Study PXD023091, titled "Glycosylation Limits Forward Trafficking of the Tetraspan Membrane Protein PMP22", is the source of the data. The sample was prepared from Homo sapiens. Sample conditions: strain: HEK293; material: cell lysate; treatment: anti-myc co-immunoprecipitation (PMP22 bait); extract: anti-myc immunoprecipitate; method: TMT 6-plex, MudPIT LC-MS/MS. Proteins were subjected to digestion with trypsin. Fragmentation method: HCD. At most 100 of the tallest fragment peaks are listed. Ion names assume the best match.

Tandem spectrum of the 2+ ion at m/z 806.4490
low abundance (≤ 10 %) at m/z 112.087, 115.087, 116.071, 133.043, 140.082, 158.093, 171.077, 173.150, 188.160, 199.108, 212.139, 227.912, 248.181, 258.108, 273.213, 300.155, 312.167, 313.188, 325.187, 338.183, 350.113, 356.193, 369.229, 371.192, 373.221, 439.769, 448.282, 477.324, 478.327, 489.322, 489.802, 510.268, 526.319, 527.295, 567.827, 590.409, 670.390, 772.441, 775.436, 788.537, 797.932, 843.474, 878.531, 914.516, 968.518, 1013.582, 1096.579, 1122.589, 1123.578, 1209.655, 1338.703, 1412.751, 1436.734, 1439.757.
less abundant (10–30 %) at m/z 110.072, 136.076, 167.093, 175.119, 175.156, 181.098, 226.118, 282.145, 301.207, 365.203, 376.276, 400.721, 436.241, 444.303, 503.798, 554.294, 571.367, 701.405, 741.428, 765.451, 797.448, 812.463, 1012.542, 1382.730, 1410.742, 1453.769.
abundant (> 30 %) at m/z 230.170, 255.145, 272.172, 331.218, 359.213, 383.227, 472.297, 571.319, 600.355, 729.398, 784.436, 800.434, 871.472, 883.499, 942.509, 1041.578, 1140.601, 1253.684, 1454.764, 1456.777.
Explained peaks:
ion	m/z
y1	175.119
y2	272.172
y3	373.221
y5	571.319
y6	670.390
y7	741.428
y8	812.463
y9	883.499
y10	1012.542
y11	1140.601
y12	1253.684
b1	359.213
b2	472.297
b3	600.355
b4	729.398
b5	800.434
b6	871.472
b7	942.509
b8	1041.578
y1-NH3	158.093
y2-NH3	255.145
y3-NH3	356.193
y5-NH3	554.294
y11-H2O	1122.589
y11-NH3	1123.578
a1	331.218
a2	444.303
a4	701.405
a5	772.441
a6	843.474
a7	914.516
a8	1013.582
p-H2O++	797.448
p-NH3++	797.932
internal-PT-H2O	181.098
internal-PT	199.108
internal-QE	258.108
internal-PTT-H2O	282.145
internal-PTT	300.155
internal-AAAV	313.188
internal-LQE	371.192
immonium R-NH3	112.087
intact tag	230.170
Assignment: (tmt)-ELQEAAAVPTTPR (confidence 0.99)
PTMs: a TMT 6/10/11-plex tag on the N-terminus
Theoretical neutral mass: 1610.8831 Da
Error: +0.2 ppm
Share of listed intensity explained: 61%
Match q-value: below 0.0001
Species: Homo sapiens
Neutral mass: 1610.883 Da
Order not fixed by the main ion series: P9-T10